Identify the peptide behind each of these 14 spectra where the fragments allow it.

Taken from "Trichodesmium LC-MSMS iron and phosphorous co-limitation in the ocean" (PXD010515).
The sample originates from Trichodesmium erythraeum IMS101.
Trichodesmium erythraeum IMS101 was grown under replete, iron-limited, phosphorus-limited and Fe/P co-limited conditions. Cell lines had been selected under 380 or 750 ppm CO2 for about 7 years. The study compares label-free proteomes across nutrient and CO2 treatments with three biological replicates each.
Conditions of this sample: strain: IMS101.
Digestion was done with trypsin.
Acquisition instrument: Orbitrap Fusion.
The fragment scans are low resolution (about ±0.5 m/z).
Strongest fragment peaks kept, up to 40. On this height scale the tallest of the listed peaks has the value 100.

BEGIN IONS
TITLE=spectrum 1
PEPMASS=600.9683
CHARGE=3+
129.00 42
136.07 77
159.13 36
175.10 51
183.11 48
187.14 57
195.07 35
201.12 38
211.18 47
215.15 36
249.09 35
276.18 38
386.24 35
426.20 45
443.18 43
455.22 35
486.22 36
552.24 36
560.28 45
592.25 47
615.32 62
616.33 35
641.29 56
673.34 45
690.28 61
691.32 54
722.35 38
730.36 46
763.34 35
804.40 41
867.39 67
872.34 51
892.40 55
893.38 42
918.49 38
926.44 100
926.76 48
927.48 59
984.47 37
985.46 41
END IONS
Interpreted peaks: -
Likeliest peptide: unknown

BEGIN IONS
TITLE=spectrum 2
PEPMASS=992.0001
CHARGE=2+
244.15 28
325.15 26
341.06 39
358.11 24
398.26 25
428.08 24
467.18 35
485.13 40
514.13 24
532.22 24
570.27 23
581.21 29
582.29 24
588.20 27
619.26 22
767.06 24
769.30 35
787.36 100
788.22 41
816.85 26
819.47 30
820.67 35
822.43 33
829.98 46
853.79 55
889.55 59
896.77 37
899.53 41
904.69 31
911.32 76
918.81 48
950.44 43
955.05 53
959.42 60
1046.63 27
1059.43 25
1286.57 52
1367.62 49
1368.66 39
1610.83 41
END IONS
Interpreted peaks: -
Likeliest peptide: not identified

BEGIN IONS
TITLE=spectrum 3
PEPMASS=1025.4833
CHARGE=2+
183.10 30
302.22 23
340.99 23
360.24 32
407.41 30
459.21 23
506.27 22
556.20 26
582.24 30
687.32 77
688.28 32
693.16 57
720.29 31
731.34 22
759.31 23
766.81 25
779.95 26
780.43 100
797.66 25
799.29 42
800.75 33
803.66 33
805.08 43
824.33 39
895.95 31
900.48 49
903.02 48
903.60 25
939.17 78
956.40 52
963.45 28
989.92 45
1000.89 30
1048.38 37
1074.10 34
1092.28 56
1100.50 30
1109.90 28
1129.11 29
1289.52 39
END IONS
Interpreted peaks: -
Likeliest peptide: no peptide assigned

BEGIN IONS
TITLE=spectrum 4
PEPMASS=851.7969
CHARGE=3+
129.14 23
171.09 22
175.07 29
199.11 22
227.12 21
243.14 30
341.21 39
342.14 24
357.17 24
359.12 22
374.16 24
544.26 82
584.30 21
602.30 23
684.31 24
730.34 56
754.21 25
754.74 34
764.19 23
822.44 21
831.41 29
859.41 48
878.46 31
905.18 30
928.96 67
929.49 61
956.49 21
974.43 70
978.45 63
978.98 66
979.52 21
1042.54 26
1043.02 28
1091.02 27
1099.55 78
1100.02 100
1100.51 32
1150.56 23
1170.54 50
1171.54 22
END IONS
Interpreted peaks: {"175.07": "y1 +R", "359.12": "y3 +IA", "584.30": "y10²⁺", "822.44": "y14²⁺", "878.46": "y15²⁺ +L", "928.96": "y16²⁺ +T", "978.98": "y17²⁺ +V", "1043.02": "y18²⁺ +Q", "1100.02": "y19²⁺ +N", "129.14": "b2 +GA", "243.14": "b3 +N", "341.21": "y3-H2O", "1150.56": "y10-NH3"}
Likeliest peptide: GANINQVTLTNFIPTRPIEDIAR
Match probability: 99%
Lower-ranked matches: none

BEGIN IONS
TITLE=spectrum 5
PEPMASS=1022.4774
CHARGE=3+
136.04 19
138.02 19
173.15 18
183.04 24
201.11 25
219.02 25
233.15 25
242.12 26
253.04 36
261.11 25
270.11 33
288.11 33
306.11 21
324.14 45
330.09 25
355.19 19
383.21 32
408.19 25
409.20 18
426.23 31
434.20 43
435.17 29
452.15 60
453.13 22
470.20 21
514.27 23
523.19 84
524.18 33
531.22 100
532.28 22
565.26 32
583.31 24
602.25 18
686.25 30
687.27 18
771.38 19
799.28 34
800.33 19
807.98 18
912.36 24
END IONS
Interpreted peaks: {"253.04": "y2 +M[Oxidation]S", "324.14": "y3 +A", "452.15": "y4 +Q", "565.26": "y5 +I", "201.11": "b2 +EA", "288.11": "b3 +S", "306.11": "y3-H2O", "434.20": "y4-H2O", "183.04": "b2-H2O", "270.11": "b3-H2O", "383.21": "b4-H2O", "470.20": "b5-H2O", "583.31": "b6-H2O", "173.15": "a2", "136.04": "imm(Y)", "453.13": "y4 M+1"}
Likeliest peptide: EASLSLLDEEDAKETAPYFDYIIQAM[Oxidation]S
Match probability: 60%
Lower-ranked matches: none

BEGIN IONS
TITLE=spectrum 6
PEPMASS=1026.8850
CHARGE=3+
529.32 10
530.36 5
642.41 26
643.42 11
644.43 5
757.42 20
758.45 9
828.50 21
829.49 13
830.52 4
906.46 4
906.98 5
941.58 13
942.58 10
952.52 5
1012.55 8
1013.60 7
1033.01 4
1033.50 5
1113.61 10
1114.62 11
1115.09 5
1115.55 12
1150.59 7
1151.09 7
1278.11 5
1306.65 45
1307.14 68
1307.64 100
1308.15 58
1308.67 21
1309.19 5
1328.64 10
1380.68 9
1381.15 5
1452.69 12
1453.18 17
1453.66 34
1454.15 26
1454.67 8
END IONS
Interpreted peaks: -
Likeliest peptide: unknown

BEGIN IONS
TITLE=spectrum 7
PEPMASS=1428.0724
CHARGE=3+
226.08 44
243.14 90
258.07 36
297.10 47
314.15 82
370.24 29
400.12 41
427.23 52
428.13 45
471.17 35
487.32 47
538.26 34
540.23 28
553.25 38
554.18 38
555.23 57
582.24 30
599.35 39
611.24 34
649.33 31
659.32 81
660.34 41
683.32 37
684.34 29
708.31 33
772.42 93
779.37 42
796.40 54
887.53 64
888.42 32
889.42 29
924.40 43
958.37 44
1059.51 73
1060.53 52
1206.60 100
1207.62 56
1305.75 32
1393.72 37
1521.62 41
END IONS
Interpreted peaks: {"487.32": "y4", "659.32": "y6 +GD", "772.42": "y7 +I", "887.53": "y8 +D", "958.37": "y9 +A", "1059.51": "y10 +T", "1206.60": "y11 +F", "1305.75": "y12 +V", "1521.62": "y14 +ES", "243.14": "b2 +NQ", "314.15": "b3 +A", "427.23": "b4 +L", "555.23": "b5 +Q", "683.32": "b6 +Q", "796.40": "b7 +L", "924.40": "b8 +Q", "226.08": "b2-NH3", "297.10": "b3-NH3", "538.26": "b5-NH3", "660.34": "y6 M+1", "888.42": "y8 M+1", "1060.53": "y10 M+1", "1207.62": "y11 M+1"}
Likeliest peptide: NQALQQLQQVQTLELEQEVNQGQIESVFTADIGDNLIK
Match probability: 90%
Lower-ranked matches: none

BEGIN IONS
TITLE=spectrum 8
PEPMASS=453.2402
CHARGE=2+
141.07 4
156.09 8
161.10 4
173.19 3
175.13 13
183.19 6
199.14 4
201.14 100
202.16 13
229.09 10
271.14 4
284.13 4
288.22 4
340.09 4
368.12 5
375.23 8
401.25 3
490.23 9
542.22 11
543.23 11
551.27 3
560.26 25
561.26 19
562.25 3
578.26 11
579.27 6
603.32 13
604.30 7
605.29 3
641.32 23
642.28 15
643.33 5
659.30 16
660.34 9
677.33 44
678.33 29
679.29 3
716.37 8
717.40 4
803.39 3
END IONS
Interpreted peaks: -
Likeliest peptide: unassigned

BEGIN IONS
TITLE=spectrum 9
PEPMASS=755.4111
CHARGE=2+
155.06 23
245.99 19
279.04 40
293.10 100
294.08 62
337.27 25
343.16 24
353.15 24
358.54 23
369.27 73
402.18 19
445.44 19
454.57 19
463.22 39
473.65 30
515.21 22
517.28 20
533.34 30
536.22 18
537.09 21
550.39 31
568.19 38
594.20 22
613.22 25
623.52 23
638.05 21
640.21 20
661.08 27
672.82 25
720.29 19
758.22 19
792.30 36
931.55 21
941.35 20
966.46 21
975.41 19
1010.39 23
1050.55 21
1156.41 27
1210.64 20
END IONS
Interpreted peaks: -
Likeliest peptide: unidentified

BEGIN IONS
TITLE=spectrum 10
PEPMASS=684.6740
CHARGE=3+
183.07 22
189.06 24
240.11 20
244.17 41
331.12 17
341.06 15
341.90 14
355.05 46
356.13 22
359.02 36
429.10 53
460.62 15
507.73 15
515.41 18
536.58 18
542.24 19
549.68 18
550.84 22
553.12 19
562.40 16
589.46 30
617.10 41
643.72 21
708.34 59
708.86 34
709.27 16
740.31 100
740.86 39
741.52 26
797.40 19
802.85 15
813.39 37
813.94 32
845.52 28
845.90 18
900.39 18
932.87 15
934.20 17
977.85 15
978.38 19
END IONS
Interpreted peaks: {"244.17": "y2 +PK", "331.12": "y3 +S", "740.31": "y13²⁺", "797.40": "y14²⁺ +I", "845.52": "y15²⁺ +P", "932.87": "y17²⁺ +SS", "189.06": "b2 +ST", "643.72": "b12²⁺"}
Likeliest peptide: STSSPIPNRPTM[Oxidation]ATYTSPK
Match probability: 70%
Lower-ranked matches: none

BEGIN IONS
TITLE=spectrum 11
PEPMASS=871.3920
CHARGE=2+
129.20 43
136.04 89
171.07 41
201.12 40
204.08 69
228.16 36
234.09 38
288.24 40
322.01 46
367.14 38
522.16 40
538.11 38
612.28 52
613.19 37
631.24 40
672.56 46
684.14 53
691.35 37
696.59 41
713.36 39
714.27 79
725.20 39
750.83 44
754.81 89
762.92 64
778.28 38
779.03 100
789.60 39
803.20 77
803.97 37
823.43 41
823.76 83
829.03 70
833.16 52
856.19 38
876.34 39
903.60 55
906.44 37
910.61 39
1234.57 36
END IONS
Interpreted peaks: -
Likeliest peptide: none found

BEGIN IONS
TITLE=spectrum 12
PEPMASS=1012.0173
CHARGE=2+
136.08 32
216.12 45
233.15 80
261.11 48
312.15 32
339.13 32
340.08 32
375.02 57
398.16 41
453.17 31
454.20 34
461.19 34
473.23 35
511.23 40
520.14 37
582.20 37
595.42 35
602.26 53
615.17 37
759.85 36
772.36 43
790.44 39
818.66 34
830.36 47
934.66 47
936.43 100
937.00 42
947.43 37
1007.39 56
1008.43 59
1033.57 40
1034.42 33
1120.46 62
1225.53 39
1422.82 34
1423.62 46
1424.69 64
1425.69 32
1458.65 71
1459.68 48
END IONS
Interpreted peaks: {"473.23": "y4", "375.02": "b3 +FIN", "233.15": "a2", "261.11": "y2 or b2", "136.08": "imm(Y)"}
Likeliest peptide: FINAGQTC[Carbamidomethyl]VAPDYLLVNK
Match probability: 30%
Lower-ranked matches: none

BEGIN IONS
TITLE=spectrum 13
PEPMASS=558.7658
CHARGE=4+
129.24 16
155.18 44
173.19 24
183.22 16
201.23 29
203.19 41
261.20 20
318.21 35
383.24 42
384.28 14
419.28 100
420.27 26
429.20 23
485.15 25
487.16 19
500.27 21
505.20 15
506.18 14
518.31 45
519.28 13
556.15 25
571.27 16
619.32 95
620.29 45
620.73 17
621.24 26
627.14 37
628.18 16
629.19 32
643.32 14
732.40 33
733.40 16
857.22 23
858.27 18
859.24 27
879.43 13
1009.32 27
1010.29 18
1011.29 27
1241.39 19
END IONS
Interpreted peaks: -
Likeliest peptide: no peptide assigned

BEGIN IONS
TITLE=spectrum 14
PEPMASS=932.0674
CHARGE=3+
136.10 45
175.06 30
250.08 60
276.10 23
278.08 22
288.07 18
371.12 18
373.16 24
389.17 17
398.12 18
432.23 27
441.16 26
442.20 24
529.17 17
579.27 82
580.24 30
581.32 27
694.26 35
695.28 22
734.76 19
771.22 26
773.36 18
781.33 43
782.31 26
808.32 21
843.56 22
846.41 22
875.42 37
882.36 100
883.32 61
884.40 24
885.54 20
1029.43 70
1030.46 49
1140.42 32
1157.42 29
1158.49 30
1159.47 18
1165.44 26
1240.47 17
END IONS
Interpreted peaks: {"175.06": "y1 +R", "432.23": "y3 +QE", "579.27": "y4 +F", "694.26": "y5 +D", "781.33": "y6 +S", "882.36": "y7 +T", "1029.43": "y8 +F", "1157.42": "y9 +Q", "278.08": "b2 +NY", "441.16": "b3 +Y", "1140.42": "y9-NH3", "250.08": "a2", "136.10": "imm(Y)", "580.24": "y4 M+1", "782.31": "y6 M+1", "883.32": "y7 M+1", "1030.46": "y8 M+1"}
Likeliest peptide: NYYNGVTGVDTFGTM[Oxidation]QFTSDFQER with an M+1 precursor
Match probability: 90%
Lower-ranked matches: none